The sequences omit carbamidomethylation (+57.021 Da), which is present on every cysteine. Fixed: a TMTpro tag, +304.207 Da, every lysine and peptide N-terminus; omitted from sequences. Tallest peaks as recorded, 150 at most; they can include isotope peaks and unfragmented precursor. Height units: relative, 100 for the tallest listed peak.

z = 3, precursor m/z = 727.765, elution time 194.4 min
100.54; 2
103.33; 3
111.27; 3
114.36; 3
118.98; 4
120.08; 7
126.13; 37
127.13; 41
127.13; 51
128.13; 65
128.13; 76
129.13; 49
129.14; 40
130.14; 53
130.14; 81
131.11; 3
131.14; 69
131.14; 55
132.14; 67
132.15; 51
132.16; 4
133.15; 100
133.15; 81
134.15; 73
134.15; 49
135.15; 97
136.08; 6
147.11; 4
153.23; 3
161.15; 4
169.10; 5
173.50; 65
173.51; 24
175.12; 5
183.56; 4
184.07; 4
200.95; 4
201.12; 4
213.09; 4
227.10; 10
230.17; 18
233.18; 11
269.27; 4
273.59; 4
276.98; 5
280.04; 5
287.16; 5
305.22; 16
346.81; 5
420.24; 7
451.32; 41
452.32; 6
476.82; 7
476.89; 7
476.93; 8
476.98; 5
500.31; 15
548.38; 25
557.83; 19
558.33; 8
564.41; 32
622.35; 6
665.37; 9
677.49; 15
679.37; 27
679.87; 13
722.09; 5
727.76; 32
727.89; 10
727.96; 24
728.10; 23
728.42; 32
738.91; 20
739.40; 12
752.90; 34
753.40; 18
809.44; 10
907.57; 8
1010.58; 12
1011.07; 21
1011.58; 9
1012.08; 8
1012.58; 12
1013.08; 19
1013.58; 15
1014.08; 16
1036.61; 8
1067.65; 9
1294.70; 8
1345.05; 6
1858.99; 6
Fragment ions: [(451.32, "y1 +K"), (564.41, "y2 +L"), (677.49, "y3 +I"), (1067.65, "y6 +ENF"), (500.31, "b3(2+) +KFD"), (557.83, "b4(2+) +D"), (622.35, "b5(2+) +E"), (679.37, "b6(2+) +N"), (752.90, "b7(2+) +F"), (809.44, "b8(2+) +I"), (722.09, "prec-NH3(3+)"), (727.76, "prec(3+)"), (120.08, "imm. F"), (305.22, "tag ion"), (126.13, "reporter ion"), (127.13, "reporter ion"), (127.13, "reporter ion"), (128.13, "reporter ion"), (128.13, "reporter ion"), (129.13, "reporter ion"), (129.14, "reporter ion"), (130.14, "reporter ion"), (130.14, "reporter ion"), (131.14, "reporter ion"), (131.14, "reporter ion"), (132.14, "reporter ion"), (132.15, "reporter ion"), (133.15, "reporter ion"), (133.15, "reporter ion"), (134.15, "reporter ion"), (134.15, "reporter ion"), (135.15, "reporter ion"), (452.32, "y1 M+1"), (558.33, "b4(2+) M+1"), (679.87, "b6(2+) M+1"), (728.10, "prec(3+) M+1"), (753.40, "b7(2+) M+1")]
Top hit: KFDDENFILK
Confidence in the match: 0.99
Calculated monoisotopic mass: 2180.2663 Da
Share of listed intensity explained: 73%
Cleavages seen: 7 of 9
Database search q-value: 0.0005
Organism: Mus musculus
Order not shown by the fragments: K1-D3

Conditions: Sample from Mus musculus. Cleavage enzyme: trypsin. Precursors were fragmented using HCD; instrument: Orbitrap Fusion.